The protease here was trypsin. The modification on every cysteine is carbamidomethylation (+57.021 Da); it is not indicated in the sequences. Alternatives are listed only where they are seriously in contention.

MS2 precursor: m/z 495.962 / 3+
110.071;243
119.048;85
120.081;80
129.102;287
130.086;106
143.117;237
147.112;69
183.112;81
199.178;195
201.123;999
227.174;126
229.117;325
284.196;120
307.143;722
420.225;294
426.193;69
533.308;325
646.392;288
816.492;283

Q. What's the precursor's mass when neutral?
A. Result 1484.864 Da; calc: (m/z − 1.00728) × 3.

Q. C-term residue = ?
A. Lysine, symbol K.

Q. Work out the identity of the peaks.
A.
* 147.112 = y1
* 307.143 = y2
* 420.225 = y3
* 533.308 = y4
* 646.392 = y5
* 816.492 = y7
* 229.117 = b2
* 129.102 = y1-H2O
* 130.086 = y1-NH3
* 426.193 = b5-H2O
* 201.123 = a2
* 199.178 = internal LI-CO
* 227.174 = internal LI
* 284.196 = internal GLI

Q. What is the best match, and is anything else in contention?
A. DLASGLIGLLLICK [very strong, 99%]

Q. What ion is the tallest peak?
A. At m/z 201.123 the ion is a2, which denotes the first 2 residues (DL), charge 1+, minus CO.

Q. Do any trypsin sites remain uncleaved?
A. None.

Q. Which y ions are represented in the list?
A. y1, y2, y3, y4, y5 and y7.